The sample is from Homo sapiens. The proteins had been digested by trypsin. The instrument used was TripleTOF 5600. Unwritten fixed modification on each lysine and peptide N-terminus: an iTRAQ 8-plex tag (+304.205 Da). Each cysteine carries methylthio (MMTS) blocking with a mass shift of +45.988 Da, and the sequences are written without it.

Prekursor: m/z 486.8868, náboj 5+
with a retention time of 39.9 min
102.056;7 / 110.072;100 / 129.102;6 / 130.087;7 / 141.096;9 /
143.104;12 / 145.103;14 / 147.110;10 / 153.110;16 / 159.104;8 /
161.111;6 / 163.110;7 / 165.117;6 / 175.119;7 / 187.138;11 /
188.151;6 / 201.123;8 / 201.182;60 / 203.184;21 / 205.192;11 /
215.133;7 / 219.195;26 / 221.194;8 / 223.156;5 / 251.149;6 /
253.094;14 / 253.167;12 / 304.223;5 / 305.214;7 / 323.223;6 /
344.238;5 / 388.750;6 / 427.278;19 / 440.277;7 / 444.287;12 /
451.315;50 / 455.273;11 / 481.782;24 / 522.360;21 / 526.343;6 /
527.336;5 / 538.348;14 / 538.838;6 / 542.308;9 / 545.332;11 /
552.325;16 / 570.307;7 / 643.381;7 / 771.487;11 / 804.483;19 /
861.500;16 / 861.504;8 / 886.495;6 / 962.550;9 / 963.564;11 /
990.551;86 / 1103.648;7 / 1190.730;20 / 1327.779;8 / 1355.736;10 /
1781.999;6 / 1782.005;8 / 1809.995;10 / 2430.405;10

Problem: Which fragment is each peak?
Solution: 451.315: y1 +K | 522.360: y2 +A | 538.348: y7^2 | 1190.730: y8 +D | 1327.779: y9 +H | 804.483: b4 | 861.504: b5 +G | 990.551: b6 +E | 1103.648: b7 +L | 552.325: b7^2 | 1355.736: b9 +HD | 542.308: b11^3 +LR | 1809.995: b13 +GQ | 253.167: y2-17^2 | 545.332: b2-17 | 1781.999: a13 | 2430.405: precursor | 223.156: internal LH-28 | 251.149: internal LH | 253.094: internal HD | 455.273: internal LRGQ | 102.056: immonium E | 110.072: immonium H | 305.214: whole tag

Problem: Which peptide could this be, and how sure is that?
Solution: RTLEGELHDLRGQVAK
Probability correct: 99%

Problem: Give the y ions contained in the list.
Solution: y1, y2, y7, y8 and y9.

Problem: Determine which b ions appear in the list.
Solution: b4, b5, b6, b7, b9, b11 and b13.

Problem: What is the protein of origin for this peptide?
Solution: Prelamin-A/C (LMNA, P02545), residues 156 to 171.

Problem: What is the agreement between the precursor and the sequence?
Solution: Theoretical m/z 486.8866; mass error +0.5 ppm.